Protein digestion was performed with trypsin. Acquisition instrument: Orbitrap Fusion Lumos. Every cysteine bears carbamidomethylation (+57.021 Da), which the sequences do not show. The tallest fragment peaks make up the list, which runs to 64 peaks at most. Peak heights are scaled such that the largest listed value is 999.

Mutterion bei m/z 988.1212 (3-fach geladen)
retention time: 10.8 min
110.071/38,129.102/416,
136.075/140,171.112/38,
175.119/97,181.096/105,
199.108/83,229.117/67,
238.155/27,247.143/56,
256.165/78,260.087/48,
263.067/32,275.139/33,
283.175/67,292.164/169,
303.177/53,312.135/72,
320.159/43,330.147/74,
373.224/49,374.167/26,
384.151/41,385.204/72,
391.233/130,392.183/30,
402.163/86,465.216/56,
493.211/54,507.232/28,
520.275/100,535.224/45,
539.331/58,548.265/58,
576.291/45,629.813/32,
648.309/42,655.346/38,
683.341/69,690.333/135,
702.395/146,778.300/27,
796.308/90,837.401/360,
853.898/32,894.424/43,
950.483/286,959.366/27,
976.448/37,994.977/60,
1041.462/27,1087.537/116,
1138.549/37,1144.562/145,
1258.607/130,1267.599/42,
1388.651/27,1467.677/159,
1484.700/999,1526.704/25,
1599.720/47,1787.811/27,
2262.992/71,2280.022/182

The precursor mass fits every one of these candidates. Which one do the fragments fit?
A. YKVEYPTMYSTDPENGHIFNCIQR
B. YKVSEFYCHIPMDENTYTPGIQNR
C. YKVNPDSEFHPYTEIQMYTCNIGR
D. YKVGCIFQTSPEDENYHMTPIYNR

It's A: YKVEYPTMYSTDPENGHIFNCIQR. Tally of matched b and y ions: 19 for A, 3 for B, 3 for C and 3 for D.

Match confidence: 99%
Peak assignments: y_12 at 1484.700; y_6 at 837.401; y_7 at 950.483; y_19 at 2280.022; b_2 at 292.164; y_12-NH3 at 1467.677; y_9 at 1144.562; Y immonium at 136.075; y_5 at 690.333; y_10 at 1258.607; b_3 at 391.233; y_8 at 1087.537; internal PT-H2O at 181.096; b_4 at 520.275; y_1 at 175.119; internal PT at 199.108; internal PTM at 330.147; internal PTM-H2O at 312.135; y_19-NH3 at 2262.992; b_5 at 683.341; internal VE at 229.117; internal YPTM at 493.211; y_2 at 303.177; b_3-H2O at 373.224; y_13 at 1599.720; y_4 at 576.291; internal PENGH at 535.224; internal PENGHI at 648.309; a_5 at 655.346; internal PT-CO at 171.112; H immonium at 110.071; b_2-NH3 at 275.139; y_10^2 at 629.813; internal VEY at 392.183; y_17^2 at 1041.462; y_15 at 1787.811; internal VEY-H2O at 374.167